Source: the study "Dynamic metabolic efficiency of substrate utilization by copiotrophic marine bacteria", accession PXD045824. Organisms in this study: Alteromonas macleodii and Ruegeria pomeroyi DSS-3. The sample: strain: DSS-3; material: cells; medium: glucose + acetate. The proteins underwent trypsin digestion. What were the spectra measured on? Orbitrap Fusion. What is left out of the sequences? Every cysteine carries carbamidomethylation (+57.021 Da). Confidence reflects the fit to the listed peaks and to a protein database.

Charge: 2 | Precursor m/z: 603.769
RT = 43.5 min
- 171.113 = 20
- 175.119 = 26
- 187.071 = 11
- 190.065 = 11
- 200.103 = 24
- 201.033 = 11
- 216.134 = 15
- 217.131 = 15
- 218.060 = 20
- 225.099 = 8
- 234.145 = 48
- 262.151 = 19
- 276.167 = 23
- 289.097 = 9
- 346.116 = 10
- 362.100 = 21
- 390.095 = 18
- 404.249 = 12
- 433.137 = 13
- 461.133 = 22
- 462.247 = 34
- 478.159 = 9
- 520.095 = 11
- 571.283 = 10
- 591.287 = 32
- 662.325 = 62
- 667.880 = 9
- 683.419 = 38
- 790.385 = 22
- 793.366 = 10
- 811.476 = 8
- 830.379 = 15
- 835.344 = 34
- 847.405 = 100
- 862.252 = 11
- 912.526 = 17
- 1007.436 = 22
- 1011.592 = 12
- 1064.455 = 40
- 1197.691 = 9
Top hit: AAGCGQAEWTR, 99%
PTMs: only the fixed ones; Monoisotopic mass: 1205.5248 Da; Source protein: Purine nucleoside phosphorylase (SPO0906, Q5LUZ6); Organism: Ruegeria pomeroyi
Peak identities: 175.119 -> y1 +R, 276.167 -> y2 +T, 462.247 -> y3 +W, 591.287 -> y4 +E, 662.325 -> y5 +A, 790.385 -> y6 +Q, 847.405 -> y7 +G, 1007.436 -> y8 +C, 1064.455 -> y9 +G, 200.103 -> b3 +AAG, 830.379 -> y7-NH3, 190.065 -> internal-GC-CO, 218.060 -> internal-GC, 289.097 -> internal-AGC, 346.116 -> internal-CGQ
Another precursor seems to contribute: ADGTMHSVVTQPRPVSK [z=3] - 187.071 -> b2, 234.145 -> y2, 683.419 -> y6, 811.476 -> y7, 912.526 -> y8, 1011.592 -> y9, 1197.691 -> y11